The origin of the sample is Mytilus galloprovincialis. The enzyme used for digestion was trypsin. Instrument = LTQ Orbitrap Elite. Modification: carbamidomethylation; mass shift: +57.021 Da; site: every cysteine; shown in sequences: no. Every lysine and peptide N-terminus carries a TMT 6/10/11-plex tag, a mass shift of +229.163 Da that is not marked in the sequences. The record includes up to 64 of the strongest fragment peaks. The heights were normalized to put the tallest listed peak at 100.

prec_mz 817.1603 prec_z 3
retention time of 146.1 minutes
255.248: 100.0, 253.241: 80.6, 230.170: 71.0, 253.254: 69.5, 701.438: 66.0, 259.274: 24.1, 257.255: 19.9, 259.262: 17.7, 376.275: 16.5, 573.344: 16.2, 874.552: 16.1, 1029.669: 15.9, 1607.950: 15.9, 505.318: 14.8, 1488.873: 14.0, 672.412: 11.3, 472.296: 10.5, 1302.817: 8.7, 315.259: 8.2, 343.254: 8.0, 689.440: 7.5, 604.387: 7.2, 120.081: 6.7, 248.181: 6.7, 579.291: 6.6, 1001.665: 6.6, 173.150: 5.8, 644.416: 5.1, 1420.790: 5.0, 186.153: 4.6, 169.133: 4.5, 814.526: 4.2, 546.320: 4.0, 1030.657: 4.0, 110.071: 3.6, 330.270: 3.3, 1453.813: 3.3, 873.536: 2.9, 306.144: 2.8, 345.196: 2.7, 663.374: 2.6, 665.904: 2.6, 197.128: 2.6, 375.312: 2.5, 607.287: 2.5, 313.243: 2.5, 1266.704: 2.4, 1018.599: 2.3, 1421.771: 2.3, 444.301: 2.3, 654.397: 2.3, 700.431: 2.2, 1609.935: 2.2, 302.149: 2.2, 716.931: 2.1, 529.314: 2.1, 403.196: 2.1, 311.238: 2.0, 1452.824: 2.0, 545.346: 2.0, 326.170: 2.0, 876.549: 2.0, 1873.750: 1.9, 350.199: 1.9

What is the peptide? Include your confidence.
* LETVKPGFTGFIPVEK (99%)

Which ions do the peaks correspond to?
whole tag 230.170, y4+ 701.438, y1+ 376.275, b3+ 573.344, b5+ 1029.669, y2+ 505.318, b10+ 1488.873, b4+ 672.412, b2+ 472.296, a1+ 315.259, b1+ 343.254, y3+ 604.387, F immonium 120.081, a4+ 644.416, y11+ 1420.790, y5+ 814.526, internal GFT 306.144, b8++ 665.904, internal PGFTGF 607.287, a2+ 444.301, b4-H2O+ 654.397, internal PGF 302.149, internal PGFT 403.196, a3+ 545.346, internal PVE 326.170

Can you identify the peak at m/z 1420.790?
For m/z 1420.790, the assignment is y11+: the last 11 residues (PGFTGFIPVEK), charge 1+.

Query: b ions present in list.
b1, b2, b3, b4, b5, b8 and b10.

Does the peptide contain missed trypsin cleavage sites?
No site was missed.

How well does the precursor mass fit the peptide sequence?
Theoretical m/z 817.1606; mass error -0.4 ppm.